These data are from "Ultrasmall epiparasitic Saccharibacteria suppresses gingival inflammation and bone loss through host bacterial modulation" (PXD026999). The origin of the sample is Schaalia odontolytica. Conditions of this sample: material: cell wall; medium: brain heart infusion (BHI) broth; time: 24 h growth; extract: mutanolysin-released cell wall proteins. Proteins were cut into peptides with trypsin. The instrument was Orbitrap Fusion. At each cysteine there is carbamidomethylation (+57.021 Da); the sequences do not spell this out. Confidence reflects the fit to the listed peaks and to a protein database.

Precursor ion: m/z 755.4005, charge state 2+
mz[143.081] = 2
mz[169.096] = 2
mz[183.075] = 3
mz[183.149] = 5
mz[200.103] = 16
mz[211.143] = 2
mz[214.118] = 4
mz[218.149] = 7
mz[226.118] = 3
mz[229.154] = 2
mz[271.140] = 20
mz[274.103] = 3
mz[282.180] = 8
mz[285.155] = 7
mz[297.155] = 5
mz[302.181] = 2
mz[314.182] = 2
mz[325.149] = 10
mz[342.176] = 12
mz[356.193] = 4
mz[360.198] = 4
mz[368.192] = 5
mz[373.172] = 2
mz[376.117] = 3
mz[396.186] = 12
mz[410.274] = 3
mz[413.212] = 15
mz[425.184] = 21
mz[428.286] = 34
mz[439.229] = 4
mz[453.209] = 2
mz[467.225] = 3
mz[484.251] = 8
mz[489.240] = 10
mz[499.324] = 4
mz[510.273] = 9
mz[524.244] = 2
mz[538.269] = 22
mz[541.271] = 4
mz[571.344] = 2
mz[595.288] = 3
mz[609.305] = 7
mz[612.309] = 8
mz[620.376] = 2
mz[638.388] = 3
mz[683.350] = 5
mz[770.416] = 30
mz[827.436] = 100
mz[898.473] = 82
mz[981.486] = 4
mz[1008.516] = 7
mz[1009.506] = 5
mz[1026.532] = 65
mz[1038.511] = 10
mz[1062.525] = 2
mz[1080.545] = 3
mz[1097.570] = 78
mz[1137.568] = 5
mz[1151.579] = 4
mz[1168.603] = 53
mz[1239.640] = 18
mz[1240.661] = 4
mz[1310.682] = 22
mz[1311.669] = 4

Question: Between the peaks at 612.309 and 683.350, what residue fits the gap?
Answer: gap=71.041; residue=alanine (A); residue mass=71.037

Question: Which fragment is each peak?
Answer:
y3 +NAR: 360.20
y4 +E: 489.24
y7 +PAI: 770.42
y8 +G: 827.44
y9 +A: 898.47
y10 +Q: 1026.53
y11 +A: 1097.57
y12 +A: 1168.60
y13 +A: 1239.64
y14 +A: 1310.68
b2 +AQ: 200.10
b3 +A: 271.14
b4 +A: 342.18
b5 +A: 413.21
b6 +A: 484.25
b7 +Q: 612.31
b8 +A: 683.35
y10-H2O: 1008.52
y10-NH3: 1009.51
y11-NH3: 1080.55
y12-NH3: 1151.58
b2-NH3: 183.08
b4-NH3: 325.15
b5-NH3: 396.19
b6-NH3: 467.23
b7-NH3: 595.29
a4: 314.18
int AA: 143.08
int PA: 169.10
int AAA: 214.12
int AGP: 226.12
int PAI: 282.18
int AAAA: 285.16
int AGPA: 297.16

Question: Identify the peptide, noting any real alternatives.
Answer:
#1 AQAAAAQAGPAIENAR (0.90)

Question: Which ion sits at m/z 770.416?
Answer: The peak at m/z 770.416 comes from y7, that is, the last 7 residues (PAIENAR), charge 1+.